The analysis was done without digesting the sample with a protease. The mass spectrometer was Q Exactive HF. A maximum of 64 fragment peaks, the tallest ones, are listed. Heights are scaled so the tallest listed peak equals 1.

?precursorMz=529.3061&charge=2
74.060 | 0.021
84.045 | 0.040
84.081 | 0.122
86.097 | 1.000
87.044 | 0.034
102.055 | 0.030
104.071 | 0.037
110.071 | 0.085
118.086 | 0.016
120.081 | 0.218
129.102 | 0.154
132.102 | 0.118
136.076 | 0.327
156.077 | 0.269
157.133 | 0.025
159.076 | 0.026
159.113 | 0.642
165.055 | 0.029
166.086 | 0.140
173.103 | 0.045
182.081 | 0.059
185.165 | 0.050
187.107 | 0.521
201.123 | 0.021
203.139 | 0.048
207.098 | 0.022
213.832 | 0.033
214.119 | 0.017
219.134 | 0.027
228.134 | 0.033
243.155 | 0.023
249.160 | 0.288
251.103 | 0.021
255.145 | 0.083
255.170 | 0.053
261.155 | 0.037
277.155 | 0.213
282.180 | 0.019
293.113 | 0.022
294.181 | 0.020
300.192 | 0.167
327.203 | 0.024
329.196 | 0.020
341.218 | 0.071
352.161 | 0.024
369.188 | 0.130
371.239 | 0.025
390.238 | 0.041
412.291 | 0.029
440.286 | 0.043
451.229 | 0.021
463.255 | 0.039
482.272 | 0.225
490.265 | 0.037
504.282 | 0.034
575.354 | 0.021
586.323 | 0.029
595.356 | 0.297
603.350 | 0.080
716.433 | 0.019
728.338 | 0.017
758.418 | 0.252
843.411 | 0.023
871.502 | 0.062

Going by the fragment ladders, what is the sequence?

The 2+ precursor ion, m/z 529.3061, has neutral mass 1056.598 Da.

y ions, from the C-terminus, starting at water plus a proton (19.018):
y1 156.077: +137.059 = H
y2 255.145: +99.068 = V
y3 369.188: +114.043 = N
y4 482.272: +113.084 = L/I
y5 595.356: +113.084 = L/I
y6 758.418: +163.062 = Y
y7 871.502: +113.084 = L/I
Interval from the last y ion to the full peptide (MH+): 186.10 = a gap that could be S + V

b ions, from the N-terminus, starting at a proton (1.007):
b2 187.107: +186.100 = a gap that could be S + V
b3 300.192: +113.085 = L/I
b4 463.255: +163.063 = Y

These steps get as far as [gap 186.100]LYLLNVH, leaving the gaps open. Each L may be isoleucine.

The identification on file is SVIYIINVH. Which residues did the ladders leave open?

- SV: calculated 186.100, observed 186.100
Peptide mass: 1056.597 Da (calculated).

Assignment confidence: 99%
Annotated peaks: 86.097 (imm(L/I)), 110.071 (imm(H)), 136.076 (imm(Y)), 156.077 (y1), 159.113 (a2), 187.107 (b2), 214.119 (int NV), 228.134 (int IN), 249.160 (int IY-CO), 255.145 (y2), 277.155 (int IY), 282.180 (b3-H2O), 300.192 (b3), 327.203 (int INV), 341.218 (int IIN), 352.161 (y3-NH3), 369.188 (y3), 390.238 (int IYI), 440.286 (int IINV), 463.255 (b4), 482.272 (y4), 504.282 (int YIIN), 595.356 (y5), 758.418 (y6), 871.502 (y7)